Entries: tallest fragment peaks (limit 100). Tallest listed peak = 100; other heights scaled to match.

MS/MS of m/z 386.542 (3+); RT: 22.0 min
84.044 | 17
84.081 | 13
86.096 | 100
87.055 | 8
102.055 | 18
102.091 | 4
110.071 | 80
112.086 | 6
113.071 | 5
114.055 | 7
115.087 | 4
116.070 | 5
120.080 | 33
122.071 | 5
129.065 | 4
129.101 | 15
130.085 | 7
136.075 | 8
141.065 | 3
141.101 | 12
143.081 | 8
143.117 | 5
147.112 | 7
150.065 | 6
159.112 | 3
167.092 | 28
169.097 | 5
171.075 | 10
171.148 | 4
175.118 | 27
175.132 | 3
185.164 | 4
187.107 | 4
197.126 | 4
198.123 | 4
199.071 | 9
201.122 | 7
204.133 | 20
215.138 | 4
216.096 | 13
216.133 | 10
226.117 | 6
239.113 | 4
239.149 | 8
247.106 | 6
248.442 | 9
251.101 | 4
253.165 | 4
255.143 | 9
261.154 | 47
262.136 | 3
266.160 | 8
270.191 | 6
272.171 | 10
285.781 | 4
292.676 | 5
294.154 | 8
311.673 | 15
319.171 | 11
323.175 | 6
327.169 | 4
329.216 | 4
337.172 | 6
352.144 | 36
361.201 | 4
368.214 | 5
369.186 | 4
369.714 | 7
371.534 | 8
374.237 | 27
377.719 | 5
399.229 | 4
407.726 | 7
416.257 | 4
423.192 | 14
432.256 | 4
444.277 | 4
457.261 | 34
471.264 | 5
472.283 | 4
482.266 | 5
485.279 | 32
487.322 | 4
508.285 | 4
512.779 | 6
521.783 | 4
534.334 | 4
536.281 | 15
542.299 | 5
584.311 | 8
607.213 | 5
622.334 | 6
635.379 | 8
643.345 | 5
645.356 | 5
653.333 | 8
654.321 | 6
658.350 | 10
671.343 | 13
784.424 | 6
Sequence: (+57.02)-HVELHVNPR
Conf.: 0.55
Runners-up: H(+57.02)VELHVNPR [0.30]
Protein match: RE1-silencing transcription factor (REST, Q13127); Protein's organism: Homo sapiens; Observed mass: 1156.604 Da
Identified fragments (first sequence): 84.04 -> imm E-H2O | 86.10 -> imm L/I | 87.06 -> imm N | 102.06 -> imm E | 110.07 -> imm H | 112.09 -> imm R-NH3 | 167.09 -> a1 | 175.12 -> y1 | 255.14 -> y2-NH3 | 266.16 -> a2 | 272.17 -> y2 | 294.15 -> b2 | 311.67 -> y5 2+ | 337.17 -> b5 2+ | 368.21 -> y6 2+ | 369.19 -> y3-NH3 | 423.19 -> b3 | 482.27 -> y8 2+ | 485.28 -> y4 | 508.29 -> a4 | 536.28 -> b4 | 622.33 -> y5

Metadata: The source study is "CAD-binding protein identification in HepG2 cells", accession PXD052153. The origin of the sample is Homo sapiens. Conditions of this sample: strain: HepG2; material: cell lysate; genotype: stable expression of FLAG-tagged CAD; treatment: pull-down with bait FLAG-CAD; extract: anti-FLAG M2 affinity purification, on-bead tryptic digest. The protease here was trypsin. The measurements used Q Exactive as the mass spectrometer and HCD for fragmentation.